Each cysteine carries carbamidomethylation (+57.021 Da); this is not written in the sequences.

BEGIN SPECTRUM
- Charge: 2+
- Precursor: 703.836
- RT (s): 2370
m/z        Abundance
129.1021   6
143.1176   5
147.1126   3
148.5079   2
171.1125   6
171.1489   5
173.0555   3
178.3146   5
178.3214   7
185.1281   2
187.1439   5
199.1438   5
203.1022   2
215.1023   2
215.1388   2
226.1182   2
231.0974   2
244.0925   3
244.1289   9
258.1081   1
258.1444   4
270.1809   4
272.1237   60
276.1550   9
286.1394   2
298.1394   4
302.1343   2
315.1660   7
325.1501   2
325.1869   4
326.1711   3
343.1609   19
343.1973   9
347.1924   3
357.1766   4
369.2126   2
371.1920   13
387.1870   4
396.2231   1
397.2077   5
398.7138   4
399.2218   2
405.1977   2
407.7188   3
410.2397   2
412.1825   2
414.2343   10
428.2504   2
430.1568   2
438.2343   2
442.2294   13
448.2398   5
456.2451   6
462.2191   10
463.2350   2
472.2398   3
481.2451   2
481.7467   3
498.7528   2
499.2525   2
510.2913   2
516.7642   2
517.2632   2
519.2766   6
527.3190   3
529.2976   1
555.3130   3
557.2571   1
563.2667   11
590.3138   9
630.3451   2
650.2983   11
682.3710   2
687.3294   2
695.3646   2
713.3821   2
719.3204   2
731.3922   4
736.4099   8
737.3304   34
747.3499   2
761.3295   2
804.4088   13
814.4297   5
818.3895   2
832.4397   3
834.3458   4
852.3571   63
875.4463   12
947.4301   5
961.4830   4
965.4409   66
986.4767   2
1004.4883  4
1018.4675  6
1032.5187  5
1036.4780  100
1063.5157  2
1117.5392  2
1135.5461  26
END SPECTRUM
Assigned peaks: 147.1126 -> y1; 276.1550 -> y2; 405.1977 -> y3; 462.2191 -> y4; 563.2667 -> y5; 650.2983 -> y6; 737.3304 -> y7; 852.3571 -> y8; 965.4409 -> y9; 1036.4780 -> y10; 1135.5461 -> y11; 173.0555 -> b2; 272.1237 -> b3; 371.1920 -> b4; 442.2294 -> b5; 555.3130 -> b6; 129.1021 -> y1-H2O; 258.1444 -> y2-H2O; 387.1870 -> y3-H2O; 719.3204 -> y7-H2O; 834.3458 -> y8-H2O; 947.4301 -> y9-H2O; 1018.4675 -> y10-H2O; 1117.5392 -> y11-H2O; 244.1289 -> a3; 343.1973 -> a4; 414.2343 -> a5; 527.3190 -> a6; 143.1176 -> internal VA-CO; 171.1125 -> internal VA; 171.1489 -> internal VV-CO; 185.1281 -> internal AL; 199.1438 -> internal VV; 215.1023 -> internal DV; 270.1809 -> internal VVA; 399.2218 -> internal VALD
Ranked matches: {"GDVVALDSSTGEEK": "confident"}
Modified residues: none
Chemical formula: C57H95N15O26
Monoisotopic mass: 1405.6573 Da
Explained intensity: 69%
Backbone bonds with an ion: 12 of 13
Neutral mass: 1405.657 Da
Order not shown by the fragments: G1-D2

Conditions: Experimental condition: organism: Homo sapiens; method: Orbitrap Fusion Lumos, trypsin digest, EThcD. Proteolysis: trypsin. Fragmentation | HCD.